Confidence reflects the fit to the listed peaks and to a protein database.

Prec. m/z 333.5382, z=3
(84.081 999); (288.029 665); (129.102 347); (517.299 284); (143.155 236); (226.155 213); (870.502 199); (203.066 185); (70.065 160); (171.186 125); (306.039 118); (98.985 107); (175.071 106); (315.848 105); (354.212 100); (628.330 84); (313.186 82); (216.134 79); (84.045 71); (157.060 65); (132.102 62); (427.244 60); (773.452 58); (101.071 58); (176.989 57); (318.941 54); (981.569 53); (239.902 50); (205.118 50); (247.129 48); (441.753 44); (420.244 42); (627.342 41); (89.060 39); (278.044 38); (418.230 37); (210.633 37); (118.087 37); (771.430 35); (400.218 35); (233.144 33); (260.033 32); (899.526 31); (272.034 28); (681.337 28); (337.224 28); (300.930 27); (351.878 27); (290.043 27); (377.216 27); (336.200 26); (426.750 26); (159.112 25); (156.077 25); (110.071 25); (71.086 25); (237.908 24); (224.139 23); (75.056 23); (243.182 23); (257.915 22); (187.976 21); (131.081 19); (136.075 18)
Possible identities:
1) KPKQPSKSV - confident, 99%
Mods: none
Formula: C44H79N13O13
Mass error: +0.7 ppm
Matched intensity: 45%
Cleavages seen: 6 of 8
From protein: Protein bicaudal C homolog 1 (BICC1, Q9H694)
Location: 387-395
Species: Homo sapiens
Measured neutral mass: 997.593 Da
Peak assignments: 70.07 is imm(P), 84.05 is imm(Q-17), 84.08 is imm(K-17), 101.07 is imm(Q), 118.09 is y1, 205.12 is y2, 226.16 is b2, 233.14 is b4-17^2, 313.19 is PSK internal, 337.22 is b3-17, 354.21 is PKQ internal, 400.22 is PSKS internal, 420.24 is y4, 426.75 is y8-18^2, 427.24 is y8-17^2, 517.30 is y5, 627.34 is y6-18, 628.33 is y6-17, 773.45 is y7, 870.50 is y8

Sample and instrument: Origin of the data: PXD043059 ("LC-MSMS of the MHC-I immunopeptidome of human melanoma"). The origin of the sample is Homo sapiens. There was no protease digestion in this experiment. MS used: orbitrap.